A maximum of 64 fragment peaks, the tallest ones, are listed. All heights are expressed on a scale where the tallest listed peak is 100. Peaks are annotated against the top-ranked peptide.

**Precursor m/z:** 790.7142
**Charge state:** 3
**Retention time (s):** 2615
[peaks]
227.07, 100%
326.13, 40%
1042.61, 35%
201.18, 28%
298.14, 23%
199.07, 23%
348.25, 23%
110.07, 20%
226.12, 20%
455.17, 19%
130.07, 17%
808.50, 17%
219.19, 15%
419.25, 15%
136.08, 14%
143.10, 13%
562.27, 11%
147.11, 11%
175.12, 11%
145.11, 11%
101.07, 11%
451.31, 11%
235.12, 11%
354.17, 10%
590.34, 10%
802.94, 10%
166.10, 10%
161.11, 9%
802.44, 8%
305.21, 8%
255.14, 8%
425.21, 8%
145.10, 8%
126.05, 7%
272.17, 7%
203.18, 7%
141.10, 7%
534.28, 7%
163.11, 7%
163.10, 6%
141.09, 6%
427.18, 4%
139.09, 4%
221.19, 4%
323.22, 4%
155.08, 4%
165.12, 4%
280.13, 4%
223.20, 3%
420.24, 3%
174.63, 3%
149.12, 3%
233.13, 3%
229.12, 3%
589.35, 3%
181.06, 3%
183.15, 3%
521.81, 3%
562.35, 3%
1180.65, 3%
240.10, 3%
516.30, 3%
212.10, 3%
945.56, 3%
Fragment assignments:
175.12  y1
272.17  y2
808.50  y8
945.56  y9
1042.61  y10
521.81  y10 2+
590.34  y11 2+
802.44  y15 2+
255.14  y2-NH3
227.07  b2-H3PO4
326.13  b3-H3PO4
455.17  b4-H3PO4
354.17  internal PQQ
425.21  internal PQQA
562.27  internal PQQAH
101.07  imm(Q)
110.07  imm(H)
802.94  y15 2+ isotope
Peptide matches:
1. [Acetyl]-S[Phospho]DVEVDPQQAHPHPIAAIAPR (99%)
Mods: acetylation on the N-terminus and phosphorylation on S1; Theoretical neutral mass: 2369.1165 Da; Precursor mass error: +1.8 ppm; Share of listed intensity explained: 46%; Protein: SPRY domain-containing SOCS box protein 3 (SP555, Q9VMV3); Protein's organism: Drosophila melanogaster; Precursor neutral mass: 2369.121 Da

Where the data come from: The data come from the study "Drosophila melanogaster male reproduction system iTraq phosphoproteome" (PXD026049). Species sampled: Drosophila melanogaster. The sample: material: male reproductive system (testis, accessory gland, ejaculatory duct, ejaculatory bulb); extract: TiO2 phosphopeptide enrichment; mixed conditions: Wolbachia wMel-infected and uninfected males, 3 replicates each. The digesting enzyme was trypsin. Mass spectrometer: Q Exactive HF. Fragmentation method: HCD.